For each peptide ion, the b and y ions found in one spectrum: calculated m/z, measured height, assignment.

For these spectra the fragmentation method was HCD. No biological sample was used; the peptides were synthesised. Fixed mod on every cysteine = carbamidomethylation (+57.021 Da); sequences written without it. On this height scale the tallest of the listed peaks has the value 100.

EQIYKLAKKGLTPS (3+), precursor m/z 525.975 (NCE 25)
mz 106.050 abund 2 = y1
mz 203.103 abund 100 = y2
mz 258.108 abund 10 = b2
mz 304.150 abund 3 = y3
mz 365.727 abund 1 = y7^2+
mz 371.193 abund 2 = b3
mz 401.245 abund 1 = y8^2+
mz 457.787 abund 2 = y9^2+
mz 521.835 abund 6 = y10^2+
mz 551.835 abund 1 = b9^2+
mz 602.351 abund 2 = y6
mz 603.366 abund 20 = y11^2+
mz 636.887 abund 3 = b11^2+
mz 659.908 abund 40 = y12^2+
mz 687.411 abund 44 = b12^2+
mz 723.938 abund 2 = y13^2+
mz 730.446 abund 2 = y7
mz 735.938 abund 1 = b13^2+
mz 801.483 abund 1 = y8
mz 914.567 abund 1 = y9

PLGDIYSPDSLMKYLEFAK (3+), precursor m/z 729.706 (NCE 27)
mz 147.113 abund 32 = y1
mz 183.113 abund 10 = y3^2+
mz 211.144 abund 83 = b2
mz 218.150 abund 7 = y2
mz 268.166 abund 29 = b3
mz 365.218 abund 10 = y3
mz 383.193 abund 32 = b4
mz 496.277 abund 23 = b5
mz 515.276 abund 13 = y8^2+
mz 615.334 abund 26 = y10^2+
mz 659.340 abund 27 = b6
mz 672.847 abund 15 = y11^2+
mz 721.373 abund 71 = y12^2+
mz 764.889 abund 30 = y13^2+
mz 770.408 abund 26 = y6
mz 846.421 abund 48 = y14^2+
mz 847.429 abund 38 = b15^2+
mz 902.963 abund 20 = y15^2+
mz 960.477 abund 15 = y16^2+
mz 988.987 abund 100 = y17^2+
mz 1029.544 abund 22 = y8
mz 1045.529 abund 42 = y18^2+

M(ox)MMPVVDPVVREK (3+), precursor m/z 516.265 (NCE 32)
mz 147.113 abund 7 = y1
mz 279.083 abund 44 = b2
mz 315.700 abund 1 = y5^2+
mz 364.227 abund 85 = y6^2+
mz 410.124 abund 45 = b3
mz 421.740 abund 10 = y7^2+
mz 432.257 abund 6 = y3
mz 471.274 abund 4 = y8^2+
mz 507.176 abund 3 = b4
mz 520.809 abund 4 = y9^2+
mz 531.325 abund 33 = y4
mz 569.335 abund 45 = y10^2+
mz 606.245 abund 17 = b5
mz 630.393 abund 19 = y5
mz 634.855 abund 12 = y11^2+
mz 700.375 abund 1 = y12^2+
mz 705.313 abund 2 = b6
mz 727.446 abund 100 = y6
mz 820.340 abund 2 = b7
mz 842.473 abund 26 = y7
mz 941.541 abund 20 = y8
mz 1040.610 abund 5 = y9
mz 1137.663 abund 2 = y10

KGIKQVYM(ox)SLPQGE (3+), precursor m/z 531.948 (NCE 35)
mz 148.060 abund 81 = y1
mz 186.124 abund 2 = b2
mz 205.082 abund 100 = y2
mz 299.208 abund 10 = b3
mz 333.140 abund 2 = y3
mz 409.250 abund 3 = b7^2+
mz 427.303 abund 5 = b4
mz 430.193 abund 13 = y4
mz 482.768 abund 8 = b8^2+
mz 526.284 abund 36 = b9^2+
mz 555.361 abund 6 = b5
mz 582.826 abund 31 = b10^2+
mz 631.352 abund 5 = b11^2+
mz 654.430 abund 8 = b6
mz 723.892 abund 3 = b13^2+
mz 817.493 abund 6 = b7
mz 964.528 abund 4 = b8
mz 1051.560 abund 5 = b9
mz 1164.645 abund 18 = b10

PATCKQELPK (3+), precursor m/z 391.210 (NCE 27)
mz 147.113 abund 26 = y1
mz 169.097 abund 26 = b2
mz 244.166 abund 100 = y2
mz 270.145 abund 11 = b3
mz 279.639 abund 3 = b5^2+
mz 307.679 abund 4 = y5^2+
mz 343.668 abund 7 = b6^2+
mz 357.250 abund 16 = y3
mz 371.727 abund 3 = y6^2+
mz 408.189 abund 17 = b7^2+
mz 430.175 abund 13 = b4
mz 451.742 abund 28 = y7^2+
mz 464.731 abund 19 = b8^2+
mz 486.292 abund 19 = y4
mz 502.266 abund 54 = y8^2+
mz 513.258 abund 5 = b9^2+
mz 537.784 abund 80 = y9^2+
mz 558.270 abund 17 = b5
mz 614.351 abund 21 = y5
mz 686.329 abund 3 = b6
mz 742.446 abund 15 = y6
mz 815.372 abund 8 = b7
mz 902.476 abund 9 = y7
mz 928.456 abund 8 = b8

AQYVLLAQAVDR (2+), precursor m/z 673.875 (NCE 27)
mz 175.119 abund 8 = y1
mz 200.103 abund 71 = b2
mz 290.146 abund 8 = y2
mz 363.166 abund 56 = b3
mz 389.214 abund 7 = y3
mz 443.261 abund 2 = y8^2+
mz 460.251 abund 15 = y4
mz 462.235 abund 22 = b4
mz 574.327 abund 2 = y10^2+
mz 575.319 abund 16 = b5
mz 588.310 abund 24 = y5
mz 659.347 abund 75 = y6
mz 688.403 abund 7 = b6
mz 759.440 abund 5 = b7
mz 772.431 abund 74 = y7
mz 885.515 abund 100 = y8
mz 887.499 abund 2 = b8
mz 958.536 abund 2 = b9
mz 984.584 abund 51 = y9
mz 1147.647 abund 81 = y10

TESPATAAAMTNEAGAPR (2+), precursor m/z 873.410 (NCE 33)
mz 175.119 abund 15 = y1
mz 231.098 abund 30 = b2
mz 272.172 abund 26 = y2
mz 318.130 abund 17 = b3
mz 343.209 abund 6 = y3
mz 400.230 abund 17 = y4
mz 471.267 abund 19 = y5
mz 486.219 abund 6 = b5
mz 600.310 abund 11 = y6
mz 658.304 abund 8 = b7
mz 714.353 abund 25 = y7
mz 714.849 abund 10 = y15^2+
mz 800.378 abund 5 = b9
mz 815.401 abund 47 = y8
mz 946.441 abund 77 = y9
mz 1017.478 abund 93 = y10
mz 1088.515 abund 100 = y11
mz 1159.552 abund 62 = y12
mz 1260.600 abund 50 = y13
mz 1331.637 abund 15 = y14
mz 1428.690 abund 26 = y15
mz 1515.722 abund 7 = y16

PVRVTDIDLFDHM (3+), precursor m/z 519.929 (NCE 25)
mz 150.058 abund 3 = y1
mz 197.128 abund 2 = b2
mz 275.110 abund 4 = y4^2+
mz 277.176 abund 5 = b5^2+
mz 287.117 abund 14 = y2
mz 331.652 abund 14 = y5^2+
mz 334.690 abund 86 = b6^2+
mz 353.230 abund 1 = b3
mz 389.165 abund 4 = y6^2+
mz 391.232 abund 16 = b7^2+
mz 402.144 abund 17 = y3
mz 445.707 abund 5 = y7^2+
mz 448.745 abund 100 = b8^2+
mz 452.298 abund 2 = b4
mz 505.287 abund 14 = b9^2+
mz 549.213 abund 67 = y4
mz 553.346 abund 5 = b5
mz 578.822 abund 1 = b10^2+
mz 636.335 abund 5 = b11^2+
mz 662.297 abund 40 = y5
mz 668.373 abund 59 = b6
mz 681.330 abund 9 = y11^2+
mz 704.865 abund 3 = b12^2+
mz 730.864 abund 13 = y12^2+
mz 777.324 abund 59 = y6
mz 781.457 abund 15 = b7
mz 890.408 abund 6 = y7
mz 896.484 abund 44 = b8
mz 1005.435 abund 2 = y8
mz 1009.568 abund 5 = b9

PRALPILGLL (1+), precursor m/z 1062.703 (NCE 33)
mz 254.161 abund 55 = b2
mz 325.198 abund 29 = b3
mz 415.292 abund 14 = y4
mz 438.282 abund 59 = b4
mz 535.335 abund 6 = b5
mz 625.428 abund 100 = y6
mz 648.419 abund 26 = b6
mz 738.512 abund 11 = y7
mz 761.503 abund 21 = b7
mz 818.525 abund 31 = b8
mz 931.609 abund 41 = b9
mz 965.651 abund 13 = y9